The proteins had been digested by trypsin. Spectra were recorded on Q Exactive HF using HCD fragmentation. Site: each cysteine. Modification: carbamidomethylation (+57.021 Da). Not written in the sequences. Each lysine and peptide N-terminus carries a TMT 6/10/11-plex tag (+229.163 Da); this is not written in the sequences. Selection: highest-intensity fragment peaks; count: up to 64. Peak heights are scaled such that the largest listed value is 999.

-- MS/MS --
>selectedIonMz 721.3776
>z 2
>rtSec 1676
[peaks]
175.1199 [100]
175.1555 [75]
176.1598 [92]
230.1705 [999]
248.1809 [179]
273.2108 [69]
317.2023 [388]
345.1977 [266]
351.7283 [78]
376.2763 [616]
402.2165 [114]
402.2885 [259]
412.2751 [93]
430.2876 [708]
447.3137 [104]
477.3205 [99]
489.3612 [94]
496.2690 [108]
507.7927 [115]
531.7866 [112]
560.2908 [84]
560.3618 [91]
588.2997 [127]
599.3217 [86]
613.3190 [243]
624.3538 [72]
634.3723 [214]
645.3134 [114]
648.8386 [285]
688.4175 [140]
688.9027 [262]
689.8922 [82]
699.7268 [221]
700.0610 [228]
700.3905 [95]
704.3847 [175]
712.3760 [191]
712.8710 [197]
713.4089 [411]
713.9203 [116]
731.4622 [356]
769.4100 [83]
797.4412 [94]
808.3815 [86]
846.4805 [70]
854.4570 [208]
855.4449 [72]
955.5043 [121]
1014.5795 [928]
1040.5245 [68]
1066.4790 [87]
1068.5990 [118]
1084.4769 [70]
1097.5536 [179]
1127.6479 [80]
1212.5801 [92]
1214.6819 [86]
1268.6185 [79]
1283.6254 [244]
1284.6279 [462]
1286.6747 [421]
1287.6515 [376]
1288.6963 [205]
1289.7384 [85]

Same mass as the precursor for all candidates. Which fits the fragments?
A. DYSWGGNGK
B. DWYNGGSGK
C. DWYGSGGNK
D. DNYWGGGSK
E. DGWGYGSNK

The answer is E. Totals of matched b and y ions: 4 for A, 6 for B, 4 for C, 6 for D and 12 for E.

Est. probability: 99%
Peak annotations: cleaved tag (230.1705) | y1 (376.2763) | a1 (317.2023) | b1 (345.1977) | y4 (634.3723) | y6 (854.4570) | p-NH3 2+ (712.8710) | p-H2O 2+ (712.3760) | y8 (1097.5536) | b3 (588.2997) | b2 (402.2165) | b4 (645.3134) | y5 (797.4412) | b8 (1066.4790) | b5 (808.3815) | y7 (1040.5245)